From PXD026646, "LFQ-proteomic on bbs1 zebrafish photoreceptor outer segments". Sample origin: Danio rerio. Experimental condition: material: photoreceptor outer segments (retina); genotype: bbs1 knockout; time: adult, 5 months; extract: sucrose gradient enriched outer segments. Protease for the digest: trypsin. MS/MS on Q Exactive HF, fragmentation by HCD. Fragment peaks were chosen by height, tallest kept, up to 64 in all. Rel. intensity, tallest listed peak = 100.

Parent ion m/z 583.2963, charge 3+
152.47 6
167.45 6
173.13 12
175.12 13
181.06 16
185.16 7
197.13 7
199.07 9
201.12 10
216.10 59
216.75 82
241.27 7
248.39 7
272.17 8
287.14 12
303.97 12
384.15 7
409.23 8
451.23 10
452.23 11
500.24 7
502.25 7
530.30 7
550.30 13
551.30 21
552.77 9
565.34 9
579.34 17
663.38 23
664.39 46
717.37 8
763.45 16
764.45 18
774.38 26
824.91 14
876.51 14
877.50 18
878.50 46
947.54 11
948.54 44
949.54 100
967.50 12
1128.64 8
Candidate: VTNC[Carbamidomethyl]MEHALLAVHPR (confidence 90%)
Modified residues: carbamidomethylation on C4; Backbone bonds with an ion: 6 of 14; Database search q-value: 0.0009; Organism: Danio rerio; Precursor neutral mass: 1746.867 Da
Annotation: y13^2 = 774.38, y5 = 579.34, y14^2 = 824.91, y1 = 175.12, a2 = 173.13, b2 = 201.12, y2 = 272.17, y3 = 409.23
Probably co-isolated: SQANVIVFER (2+), giving b2 = 216.10, b3 = 287.14, y3 = 451.23, b5 = 500.24, y4 = 550.30, y5 = 663.38, y8 = 947.54